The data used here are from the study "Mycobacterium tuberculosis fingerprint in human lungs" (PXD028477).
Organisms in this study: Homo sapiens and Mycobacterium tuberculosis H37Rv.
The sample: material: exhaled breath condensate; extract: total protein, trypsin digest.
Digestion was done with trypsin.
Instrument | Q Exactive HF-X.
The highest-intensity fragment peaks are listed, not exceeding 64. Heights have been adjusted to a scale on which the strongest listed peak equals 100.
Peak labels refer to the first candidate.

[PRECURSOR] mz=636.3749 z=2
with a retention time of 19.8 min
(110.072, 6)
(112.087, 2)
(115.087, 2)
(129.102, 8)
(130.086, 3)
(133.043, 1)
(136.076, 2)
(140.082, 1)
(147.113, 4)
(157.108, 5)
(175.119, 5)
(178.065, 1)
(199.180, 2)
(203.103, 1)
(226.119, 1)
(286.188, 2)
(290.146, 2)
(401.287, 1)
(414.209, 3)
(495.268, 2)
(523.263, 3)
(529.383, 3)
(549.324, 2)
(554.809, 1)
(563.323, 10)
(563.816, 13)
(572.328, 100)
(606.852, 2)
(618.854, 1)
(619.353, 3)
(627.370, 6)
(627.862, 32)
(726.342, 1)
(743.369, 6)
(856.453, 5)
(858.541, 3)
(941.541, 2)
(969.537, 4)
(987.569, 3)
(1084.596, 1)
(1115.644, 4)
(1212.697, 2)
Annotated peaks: y1 (147.11); y4 (529.38); y7 (858.54); y9 (1115.64); b3 (414.21); b6 (743.37); b7 (856.45); b8 (969.54); b9²⁺ (563.32); y1-H2O (129.10); y1-NH3 (130.09); y2-NH3 (286.19); y9-H2O²⁺ (549.32); b6-NH3 (726.34); b9-NH3²⁺ (554.81); a8 (941.54); prec-H2O²⁺ (627.37); prec-NH3²⁺ (627.86); immonium R-NH3 (112.09)
Rank 1: RQESLELIRK
Assignment confidence: very strong, 99%
Could also be: none close
PTMs: none
Calculated mass: 1270.7357 Da
Precursor mass error: -0.4 ppm
Explained intensity: 39%
Bond coverage: 6 of 9
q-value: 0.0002
Protein match: Complement C3 (C3, Q2UVX4)
Protein positions: 1041-1050
Order not shown by the fragments: Q2-E3, S4-E6